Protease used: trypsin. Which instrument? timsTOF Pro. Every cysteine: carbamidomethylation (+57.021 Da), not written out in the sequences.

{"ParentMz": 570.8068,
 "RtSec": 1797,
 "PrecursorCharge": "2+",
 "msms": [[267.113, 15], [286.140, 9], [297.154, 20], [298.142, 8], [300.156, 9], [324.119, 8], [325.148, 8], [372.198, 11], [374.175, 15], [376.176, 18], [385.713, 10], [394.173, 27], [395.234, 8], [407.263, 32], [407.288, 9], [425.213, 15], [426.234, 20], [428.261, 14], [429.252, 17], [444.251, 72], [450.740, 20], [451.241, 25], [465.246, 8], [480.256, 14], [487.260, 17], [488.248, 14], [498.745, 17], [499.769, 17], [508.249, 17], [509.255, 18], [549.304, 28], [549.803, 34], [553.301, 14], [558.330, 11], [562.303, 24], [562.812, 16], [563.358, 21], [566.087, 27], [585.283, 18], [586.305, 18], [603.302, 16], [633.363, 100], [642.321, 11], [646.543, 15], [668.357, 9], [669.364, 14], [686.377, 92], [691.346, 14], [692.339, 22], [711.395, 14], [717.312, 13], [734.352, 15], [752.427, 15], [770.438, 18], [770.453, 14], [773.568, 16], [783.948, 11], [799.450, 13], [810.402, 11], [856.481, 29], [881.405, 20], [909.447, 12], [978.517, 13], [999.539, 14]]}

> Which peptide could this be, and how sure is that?
[Carbamyl]-VVEHPEFLK
Assignment confidence: 0.85
Alternatives: -

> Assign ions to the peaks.
385.713	y6^2
407.263	y3
480.256	a4
499.769	y8^2
508.249	b4
562.303	precursor-NH3^2
633.363	y5
734.352	b6
881.405	b7

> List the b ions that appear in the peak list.
b4, b6 and b7.

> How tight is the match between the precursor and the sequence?
Taking 570.8060 as the calculated m/z, the error equals +1.3 ppm.

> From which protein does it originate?
Gelsolin (GSN, Q3SX14, Bos taurus), residues 2 to 10 (shared; other genes: 2).

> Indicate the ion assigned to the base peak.
The signal at m/z 633.363 is annotated y5: the last 5 residues (PEFLK), charge 1+.